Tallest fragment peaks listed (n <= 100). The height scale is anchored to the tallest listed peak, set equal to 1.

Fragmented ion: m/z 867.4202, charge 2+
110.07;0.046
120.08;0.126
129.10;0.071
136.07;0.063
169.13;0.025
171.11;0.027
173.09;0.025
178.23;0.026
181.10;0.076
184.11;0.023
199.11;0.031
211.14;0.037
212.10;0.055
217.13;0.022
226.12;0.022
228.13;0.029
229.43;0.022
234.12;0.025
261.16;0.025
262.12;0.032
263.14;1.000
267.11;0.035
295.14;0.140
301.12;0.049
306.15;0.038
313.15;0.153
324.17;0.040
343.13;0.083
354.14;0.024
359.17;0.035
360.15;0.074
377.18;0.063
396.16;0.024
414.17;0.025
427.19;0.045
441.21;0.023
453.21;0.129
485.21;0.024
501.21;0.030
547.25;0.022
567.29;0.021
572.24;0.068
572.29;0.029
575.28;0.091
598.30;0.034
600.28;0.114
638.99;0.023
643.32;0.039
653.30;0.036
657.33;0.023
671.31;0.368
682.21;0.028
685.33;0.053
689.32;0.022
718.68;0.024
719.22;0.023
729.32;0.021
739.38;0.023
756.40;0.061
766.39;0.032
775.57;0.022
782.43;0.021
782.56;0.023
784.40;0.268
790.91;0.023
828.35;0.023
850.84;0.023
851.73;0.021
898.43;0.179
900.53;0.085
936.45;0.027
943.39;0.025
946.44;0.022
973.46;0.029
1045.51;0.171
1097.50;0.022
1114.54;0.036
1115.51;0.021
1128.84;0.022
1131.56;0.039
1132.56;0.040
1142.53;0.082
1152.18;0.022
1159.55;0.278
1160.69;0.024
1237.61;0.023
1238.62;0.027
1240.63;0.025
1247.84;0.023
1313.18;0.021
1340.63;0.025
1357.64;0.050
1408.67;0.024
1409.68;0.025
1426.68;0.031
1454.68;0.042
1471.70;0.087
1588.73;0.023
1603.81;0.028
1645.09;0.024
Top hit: VSHEFAINFNPTNPF (99%)
Modifications: none; Error: +2.8 ppm; Cleavages seen: 10 of 14; Species: Homo sapiens; Precursor neutral mass: 1732.826 Da; Stretches of unproven order: V1-H3, P11-T12, P14-F15
Labelled peaks: 263.14 -> y2 | 671.31 -> b6 | 1159.55 -> b10 | 784.40 -> b7 | 898.43 -> b8 | 1045.51 -> b9 | 313.15 -> internal NPT | 295.14 -> internal NPT-H2O | 453.21 -> b4 | 120.08 -> Imm-F | 600.28 -> b5 | 575.28 -> y5 | 1471.70 -> b13 | 1142.53 -> b10-NH3 | 181.10 -> internal PT-H2O | 360.15 -> y3-NH3 | 377.18 -> y3 | 756.40 -> a7 | 212.10 -> internal NP | 1357.64 -> b12 | 110.07 -> Imm-H | 427.19 -> internal NPTN | 324.17 -> b3 | 1132.56 -> a10 iso1 | 643.32 -> a6 | 1131.56 -> a10 | 306.15 -> b3-H2O | 653.30 -> b6-H2O | 359.17 -> y3-H2O | 267.11 -> internal HE | 262.12 -> internal NF | 766.39 -> b7-H2O | 199.11 -> internal PT | 501.21 -> internal SHEF | 228.13 -> internal IN | 171.11 -> internal PT-CO | 414.17 -> internal HEF | 234.12 -> internal NF-CO | 1340.63 -> b12-NH3 | 485.21 -> internal HEFA | 354.14 -> internal SHE | 396.16 -> internal HEF-H2O | 441.21 -> b8-NH3^2 | 184.11 -> internal NP-CO | 689.32 -> y6

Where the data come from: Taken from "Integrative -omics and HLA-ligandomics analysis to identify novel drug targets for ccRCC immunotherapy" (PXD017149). The origin of the sample is Homo sapiens. Recorded for this sample: material: tumor tissue; clinical group: clear cell renal cell carcinoma; extract: HLA class II peptides (Tü39 and L243 immunoprecipitation). Which protease was used? None; the peptides were measured undigested. Precursors were fragmented using HCD; instrument: LTQ Orbitrap.